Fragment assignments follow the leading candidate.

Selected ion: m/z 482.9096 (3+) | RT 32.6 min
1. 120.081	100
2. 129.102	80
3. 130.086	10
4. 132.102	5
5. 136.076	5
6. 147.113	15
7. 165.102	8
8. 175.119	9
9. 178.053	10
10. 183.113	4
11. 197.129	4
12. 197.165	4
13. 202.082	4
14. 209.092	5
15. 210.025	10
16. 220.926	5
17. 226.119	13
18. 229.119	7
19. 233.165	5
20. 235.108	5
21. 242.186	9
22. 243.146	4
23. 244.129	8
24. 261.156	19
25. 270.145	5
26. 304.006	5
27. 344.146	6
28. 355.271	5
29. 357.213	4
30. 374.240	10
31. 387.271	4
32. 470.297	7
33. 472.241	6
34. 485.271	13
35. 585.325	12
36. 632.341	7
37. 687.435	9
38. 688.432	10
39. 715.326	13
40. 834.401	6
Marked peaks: {"y(1) +K": 147.113, "y(2) +N": 261.156, "y(3) +L": 374.240, "y(6) +N[Ammonia-loss]DE": 715.326, "b(2) +LK": 242.186, "b(3) +I": 355.271, "b(4) +D": 470.297, "b(5) +D": 585.325, "y(1)-H2O": 129.102, "y(1)-NH3": 130.086, "y(2)-H2O": 243.146, "y(2)-NH3": 244.129, "y(3)-NH3": 357.213, "y(4)-H2O": 485.271, "internal ID": 229.119, "internal IDD": 344.146, "internal KIDD": 472.241, "immonium F": 120.081}
Call: LKIDDFN[Ammonia-loss]DELNK, more likely than not, 70%
Neutral mass: 1445.707 Da

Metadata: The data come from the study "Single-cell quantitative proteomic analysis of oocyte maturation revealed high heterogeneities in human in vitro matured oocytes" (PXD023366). This one is from Homo sapiens. Sample conditions: material: oocyte (single cell); time: metaphase II; treatment: in vitro maturation. Peptides were produced with trypsin as the protease. Peptides were fragmented with HCD and the spectra were recorded on Q Exactive HF.